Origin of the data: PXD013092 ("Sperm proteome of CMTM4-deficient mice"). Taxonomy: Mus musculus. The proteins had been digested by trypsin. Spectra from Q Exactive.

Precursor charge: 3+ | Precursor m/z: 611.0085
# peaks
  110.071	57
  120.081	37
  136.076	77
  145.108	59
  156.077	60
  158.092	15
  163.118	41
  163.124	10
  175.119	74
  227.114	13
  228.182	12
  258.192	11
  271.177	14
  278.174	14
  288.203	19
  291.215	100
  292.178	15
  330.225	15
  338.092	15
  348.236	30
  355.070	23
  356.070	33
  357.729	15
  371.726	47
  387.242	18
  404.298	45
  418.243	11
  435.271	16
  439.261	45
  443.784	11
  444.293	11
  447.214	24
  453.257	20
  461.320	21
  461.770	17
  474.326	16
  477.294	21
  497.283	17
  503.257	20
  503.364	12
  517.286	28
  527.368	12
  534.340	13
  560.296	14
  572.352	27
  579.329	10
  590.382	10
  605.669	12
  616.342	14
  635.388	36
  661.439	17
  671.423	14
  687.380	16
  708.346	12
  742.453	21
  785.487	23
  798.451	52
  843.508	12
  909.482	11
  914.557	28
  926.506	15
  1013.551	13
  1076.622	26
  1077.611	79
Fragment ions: imm F 120.081, imm Y 136.076, whole tag 145.108, y_1-NH3 158.092, y_1 175.119, y_2-NH3 271.177, y_2 288.203, b_5++ 371.726, y_3-NH3 418.243, y_3 435.271, b_6++ 453.257, b_2 474.326, b_7++ 517.286, y_4 534.340, y_5 635.388, y_6 798.451, y_7-NH3 909.482, y_7 926.506
First choice: [iTRAQ4plex]-GK[iTRAQ4plex]PGNYQYTVFLR (confidence 0.99)
Molecular formula: C80[13C]6H131N21[15N]2O21
Theoretical neutral mass: 1830.0032 Da
Precursor mass error: +0.3 ppm
Explained intensity: 34%
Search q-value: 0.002
Organism: Mus musculus
Peptide ends: one end was not made by the enzyme
Order not shown by the fragments: G1-K2, P3-N5